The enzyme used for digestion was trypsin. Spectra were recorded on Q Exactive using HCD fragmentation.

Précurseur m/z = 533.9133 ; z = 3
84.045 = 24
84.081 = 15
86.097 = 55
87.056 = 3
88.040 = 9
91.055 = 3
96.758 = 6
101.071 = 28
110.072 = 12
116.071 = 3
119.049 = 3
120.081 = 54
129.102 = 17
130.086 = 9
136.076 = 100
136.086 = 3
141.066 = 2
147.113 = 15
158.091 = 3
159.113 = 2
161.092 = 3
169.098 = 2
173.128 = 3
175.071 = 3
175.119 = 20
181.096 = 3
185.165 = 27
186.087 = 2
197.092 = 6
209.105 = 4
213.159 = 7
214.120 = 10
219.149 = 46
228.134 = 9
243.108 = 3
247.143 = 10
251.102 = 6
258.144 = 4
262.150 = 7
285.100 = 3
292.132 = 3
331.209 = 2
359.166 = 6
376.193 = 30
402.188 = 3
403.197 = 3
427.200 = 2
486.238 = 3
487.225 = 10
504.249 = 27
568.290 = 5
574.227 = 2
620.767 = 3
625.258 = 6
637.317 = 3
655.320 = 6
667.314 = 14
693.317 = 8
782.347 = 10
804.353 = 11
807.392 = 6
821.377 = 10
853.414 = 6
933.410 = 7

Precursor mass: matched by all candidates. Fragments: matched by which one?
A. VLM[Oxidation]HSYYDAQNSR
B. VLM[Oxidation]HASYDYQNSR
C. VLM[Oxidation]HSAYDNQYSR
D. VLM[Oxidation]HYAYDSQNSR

Which one? B, VLM[Oxidation]HASYDYQNSR. Totals of matched b and y ions: 7 for A, 11 for B, 8 for C and 6 for D.

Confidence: 0.99
Fragment annotation: 136.076 [imm Y] | 86.097 [imm L/I] | 376.193 [y3] | 101.071 [imm Q] | 185.165 [a2] | 504.249 [y4] | 84.045 [imm Q-NH3] | 175.119 [y1] | 667.314 [y5] | 110.072 [imm H] | 487.225 [y4-NH3] | 782.347 [y6] | 88.040 [imm D] | 262.150 [y2] | 213.159 [b2] | 933.410 [b8] | 655.320 [b6] | 359.166 [y3-NH3] | 251.102 [internal SY] | 568.290 [b5] | 620.767 [y10++] | 486.238 [y4-H2O] | 285.100 [internal M[Oxidation]H] | 158.091 [y1-NH3] | 243.108 [internal QN] | 87.056 [imm N] | 637.317 [b6-H2O]